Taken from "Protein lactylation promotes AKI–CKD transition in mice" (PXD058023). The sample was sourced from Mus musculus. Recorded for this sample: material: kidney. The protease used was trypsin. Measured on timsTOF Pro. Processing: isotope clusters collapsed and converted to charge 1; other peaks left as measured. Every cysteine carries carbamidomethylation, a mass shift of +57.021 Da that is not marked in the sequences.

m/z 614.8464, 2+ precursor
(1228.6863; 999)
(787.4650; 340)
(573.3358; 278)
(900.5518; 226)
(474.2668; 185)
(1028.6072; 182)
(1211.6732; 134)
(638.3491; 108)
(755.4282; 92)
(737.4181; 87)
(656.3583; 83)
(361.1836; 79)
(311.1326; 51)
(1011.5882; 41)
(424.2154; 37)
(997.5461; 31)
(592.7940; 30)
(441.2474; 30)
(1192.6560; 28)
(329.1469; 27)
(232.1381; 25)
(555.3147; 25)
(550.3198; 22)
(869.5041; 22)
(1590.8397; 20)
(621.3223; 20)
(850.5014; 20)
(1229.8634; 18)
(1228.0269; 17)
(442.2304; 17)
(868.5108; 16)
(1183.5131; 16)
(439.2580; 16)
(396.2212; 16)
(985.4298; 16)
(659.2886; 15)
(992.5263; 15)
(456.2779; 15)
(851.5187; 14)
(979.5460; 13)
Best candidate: EAQIK[hydroxyisobutyryl]VLEGR - fairly confident, 90%
PTMs: hydroxyisobutyrylation on K5 | Chemical formula: C53H93N15O18 | Theoretical neutral mass: 1227.6823 Da | Error: -3.3 ppm | Bond coverage: 8 of 9 | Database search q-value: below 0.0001 | Protein: Kinesin-like protein KIF21A (Kif21a, Q9QXL2) | Protein positions: 1061-1070 | Protein's organism: Mus musculus | Measured neutral mass: 1227.678 Da | Residues the ladder does not order: G9-R10
Annotated peaks: 1228.6863 is p | 787.4650 is y6 | 573.3358 is y5 | 900.5518 is y7 | 474.2668 is y4 | 1028.6072 is y8 | 638.3491 is b5-H2O | 755.4282 is b6 | 737.4181 is b6-H2O | 656.3583 is b5 | 361.1836 is y3 | 311.1326 is b3-H2O | 1011.5882 is y8-NH3 | 424.2154 is b4-H2O | 997.5461 is b8 | 329.1469 is b3 | 232.1381 is y2 | 555.3147 is y5-H2O | 550.3198 is y9++ | 850.5014 is b7-H2O | 442.2304 is b4 | 868.5108 is b7 | 456.2779 is internal QIK[hydroxyisobutyryl] | 979.5460 is b8-H2O